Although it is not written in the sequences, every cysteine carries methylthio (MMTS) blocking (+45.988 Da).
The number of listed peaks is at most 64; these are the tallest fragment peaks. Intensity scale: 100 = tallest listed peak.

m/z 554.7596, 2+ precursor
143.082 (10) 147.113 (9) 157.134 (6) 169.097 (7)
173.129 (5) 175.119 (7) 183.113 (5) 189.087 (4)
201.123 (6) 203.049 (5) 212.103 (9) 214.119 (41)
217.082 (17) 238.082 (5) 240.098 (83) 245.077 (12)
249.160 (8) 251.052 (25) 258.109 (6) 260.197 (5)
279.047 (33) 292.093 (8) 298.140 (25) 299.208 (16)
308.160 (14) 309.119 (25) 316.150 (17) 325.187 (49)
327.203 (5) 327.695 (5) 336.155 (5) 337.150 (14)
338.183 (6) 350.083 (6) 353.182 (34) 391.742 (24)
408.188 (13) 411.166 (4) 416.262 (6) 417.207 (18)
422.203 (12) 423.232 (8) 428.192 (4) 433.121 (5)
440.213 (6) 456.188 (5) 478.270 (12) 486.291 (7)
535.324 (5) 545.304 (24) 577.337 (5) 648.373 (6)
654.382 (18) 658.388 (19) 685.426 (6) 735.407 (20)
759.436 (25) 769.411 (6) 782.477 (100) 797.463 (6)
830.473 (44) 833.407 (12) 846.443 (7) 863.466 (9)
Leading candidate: CEATIEQLR [0.99]
PTMs: only the fixed ones; Theoretical neutral mass: 1107.5053 Da; Backbone bonds with an ion: 6 of 8; Species: Mus musculus; Stretches of unproven order: C1-E2, Q7-L8
Explained peaks: 175.12 y1+, 416.26 y3+, 545.30 y4+, 658.39 y5+, 759.44 y6+, 830.47 y7+, 279.05 b2+, 350.08 b3+, 433.12 b4-H2O+, 251.05 a2+

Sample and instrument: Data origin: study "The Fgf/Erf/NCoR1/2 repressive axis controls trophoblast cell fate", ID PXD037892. The sample was obtained from Mus musculus. Sample conditions: strain: TSGFP trophoblast stem cell line; material: trophoblast stem cells; genotype: Tbl1x-3xFlag overexpression; treatment: PD0325901; dose: 3 µM; extract: anti-FLAG co-immunoprecipitation of nuclear extract, on-bead digest; method: Orbitrap Fusion Lumos. Digestion enzyme: trypsin. Fragmented by HCD.